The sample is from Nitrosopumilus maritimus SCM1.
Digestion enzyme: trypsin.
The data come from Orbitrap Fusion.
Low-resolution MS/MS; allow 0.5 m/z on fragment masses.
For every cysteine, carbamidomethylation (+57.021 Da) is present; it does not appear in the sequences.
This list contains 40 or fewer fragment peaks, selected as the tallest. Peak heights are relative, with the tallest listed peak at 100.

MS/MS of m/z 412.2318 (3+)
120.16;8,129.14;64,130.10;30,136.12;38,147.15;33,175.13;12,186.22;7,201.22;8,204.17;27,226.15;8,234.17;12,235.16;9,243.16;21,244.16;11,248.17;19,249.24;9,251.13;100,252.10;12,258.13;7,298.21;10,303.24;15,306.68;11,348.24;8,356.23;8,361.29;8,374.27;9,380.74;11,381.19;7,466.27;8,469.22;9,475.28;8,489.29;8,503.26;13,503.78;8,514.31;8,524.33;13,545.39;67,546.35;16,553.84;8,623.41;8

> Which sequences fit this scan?
  KTSSAHVYITK (near certain)

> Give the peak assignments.
y1-H2O: 129.14
imm. Y: 136.12
y1: 147.15
y2: 248.17
y4: 524.33
y9^2: 503.26
b6^2: 306.68
y6^2: 380.74
b7^2: 356.23
y10^2: 553.84
y5: 623.41
b5: 475.28
y3: 361.29